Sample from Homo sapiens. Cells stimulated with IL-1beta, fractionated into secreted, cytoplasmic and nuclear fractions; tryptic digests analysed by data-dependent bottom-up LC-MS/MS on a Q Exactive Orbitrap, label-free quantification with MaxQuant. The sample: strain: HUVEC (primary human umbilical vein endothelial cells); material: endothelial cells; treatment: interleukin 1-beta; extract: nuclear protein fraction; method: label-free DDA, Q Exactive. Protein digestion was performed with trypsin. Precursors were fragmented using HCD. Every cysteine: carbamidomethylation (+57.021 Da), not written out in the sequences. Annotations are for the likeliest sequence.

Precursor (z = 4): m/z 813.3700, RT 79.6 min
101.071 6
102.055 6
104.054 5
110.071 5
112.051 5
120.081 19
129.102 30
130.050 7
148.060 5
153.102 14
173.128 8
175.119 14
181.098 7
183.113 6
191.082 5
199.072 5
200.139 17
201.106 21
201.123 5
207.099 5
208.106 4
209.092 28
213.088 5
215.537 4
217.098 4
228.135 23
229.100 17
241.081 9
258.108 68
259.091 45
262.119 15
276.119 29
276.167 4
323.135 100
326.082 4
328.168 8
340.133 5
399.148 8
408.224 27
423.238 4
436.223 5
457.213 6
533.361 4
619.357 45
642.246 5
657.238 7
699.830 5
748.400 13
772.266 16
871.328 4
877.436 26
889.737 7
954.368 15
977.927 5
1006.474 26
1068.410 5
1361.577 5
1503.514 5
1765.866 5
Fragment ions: 323.135 is b3-H2O; 619.357 is y5; 209.092 is b2-H2O; 877.436 is y7; 120.081 is Imm-F; 175.119 is y1; 748.400 is y6; 328.168 is internal-PMV; 102.055 is a1; 457.213 is internal-EPMV; 977.927 is y16 2+; 104.054 is Imm-M; 436.223 is b4-H2O; 276.167 is y2; 423.238 is y3
Putative peptide: EPNLEPMVEKQ[Deamidated]ESENSCNKEEEPVFTR, 50%; alternatively EPNLEPMVEKQESENSCNKEEEPVFTR via the M+1 peak, 20%; alternatively EPNLEPMVEKQESEN[Deamidated]SCNKEEEPVFTR, 10%; alternatively EPNLEPMVEKQESENSCN[Deamidated]KEEEPVFTR, 5%
Taxon: Homo sapiens | Precursor neutral mass: 3249.451 Da